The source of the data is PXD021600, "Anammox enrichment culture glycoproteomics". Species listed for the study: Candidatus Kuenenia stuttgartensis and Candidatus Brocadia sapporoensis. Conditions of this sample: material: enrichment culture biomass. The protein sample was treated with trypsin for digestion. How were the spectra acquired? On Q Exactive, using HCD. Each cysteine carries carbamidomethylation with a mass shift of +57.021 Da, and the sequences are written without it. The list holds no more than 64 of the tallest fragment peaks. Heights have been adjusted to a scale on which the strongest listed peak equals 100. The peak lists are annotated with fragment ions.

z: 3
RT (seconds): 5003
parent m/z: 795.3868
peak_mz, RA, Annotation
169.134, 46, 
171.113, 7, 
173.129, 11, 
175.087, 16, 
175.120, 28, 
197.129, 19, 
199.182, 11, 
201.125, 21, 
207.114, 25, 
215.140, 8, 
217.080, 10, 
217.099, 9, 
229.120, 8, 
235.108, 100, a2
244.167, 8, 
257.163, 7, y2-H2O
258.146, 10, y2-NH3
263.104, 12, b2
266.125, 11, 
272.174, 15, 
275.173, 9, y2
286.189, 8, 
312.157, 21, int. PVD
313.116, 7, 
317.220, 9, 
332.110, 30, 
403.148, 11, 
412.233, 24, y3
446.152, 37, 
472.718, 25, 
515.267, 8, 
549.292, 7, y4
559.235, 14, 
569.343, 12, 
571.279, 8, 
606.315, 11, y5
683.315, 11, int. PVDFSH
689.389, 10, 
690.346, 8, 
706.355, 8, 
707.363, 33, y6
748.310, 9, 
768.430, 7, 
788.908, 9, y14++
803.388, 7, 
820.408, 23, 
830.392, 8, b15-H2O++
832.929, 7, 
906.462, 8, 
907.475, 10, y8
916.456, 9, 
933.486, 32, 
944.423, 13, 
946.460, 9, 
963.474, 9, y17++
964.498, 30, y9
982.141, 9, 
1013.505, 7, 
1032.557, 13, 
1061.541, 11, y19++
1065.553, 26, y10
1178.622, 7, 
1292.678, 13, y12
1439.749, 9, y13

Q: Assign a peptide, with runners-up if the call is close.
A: {"DFPVDFSHFNITGSITGHHQK": "99%"}

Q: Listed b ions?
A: b2.

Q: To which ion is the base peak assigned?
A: The signal at m/z 235.108 corresponds to a2, namely the first 2 residues (DF), charge 1+, minus CO.

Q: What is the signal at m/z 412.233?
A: m/z 412.233 corresponds to y3, i.e. the last 3 residues (HQK), charge 1+.